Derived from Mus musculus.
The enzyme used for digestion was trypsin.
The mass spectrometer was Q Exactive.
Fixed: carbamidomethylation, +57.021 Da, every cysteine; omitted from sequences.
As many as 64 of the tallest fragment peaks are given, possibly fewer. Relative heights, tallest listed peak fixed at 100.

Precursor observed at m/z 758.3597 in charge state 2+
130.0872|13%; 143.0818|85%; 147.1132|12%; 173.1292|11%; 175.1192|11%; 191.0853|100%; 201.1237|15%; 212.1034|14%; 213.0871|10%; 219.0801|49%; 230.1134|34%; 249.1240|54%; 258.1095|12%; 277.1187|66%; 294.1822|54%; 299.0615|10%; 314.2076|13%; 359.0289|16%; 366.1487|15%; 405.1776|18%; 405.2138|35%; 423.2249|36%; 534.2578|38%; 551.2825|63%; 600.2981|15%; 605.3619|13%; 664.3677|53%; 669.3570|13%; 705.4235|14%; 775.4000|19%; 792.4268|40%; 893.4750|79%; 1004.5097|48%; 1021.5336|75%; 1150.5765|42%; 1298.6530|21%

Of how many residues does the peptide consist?
12 residues long.

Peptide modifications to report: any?
No.

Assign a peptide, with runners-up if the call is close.
- SMFEQTQIQEFK (prob. 99%)

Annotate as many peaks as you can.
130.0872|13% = y1-17; 143.0818|85% = ?; 147.1132|12% = y1; 173.1292|11% = ?; 175.1192|11% = ?; 191.0853|100% = a2; 201.1237|15% = ?; 212.1034|14% = int(QT-18); 213.0871|10% = ?; 219.0801|49% = b2; 230.1134|34% = int(QT); 249.1240|54% = int(FE-28); 258.1095|12% = int(EQ); 277.1187|66% = int(FE); 294.1822|54% = y2; 299.0615|10% = ?; 314.2076|13% = ?; 359.0289|16% = ?; 366.1487|15% = b3; 405.1776|18% = int(FEQ); 405.2138|35% = y3-18; 423.2249|36% = y3; 534.2578|38% = y4-17; 551.2825|63% = y4; 600.2981|15% = ?; 605.3619|13% = ?; 664.3677|53% = y5; 669.3570|13% = ?; 705.4235|14% = ?; 775.4000|19% = y6-17; 792.4268|40% = y6; 893.4750|79% = y7; 1004.5097|48% = y8-17; 1021.5336|75% = y8; 1150.5765|42% = y9; 1298.6530|21% = ?

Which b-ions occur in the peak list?
b2 and b3.

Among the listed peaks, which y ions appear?
y1, y2, y3, y4, y5, y6, y7, y8 and y9.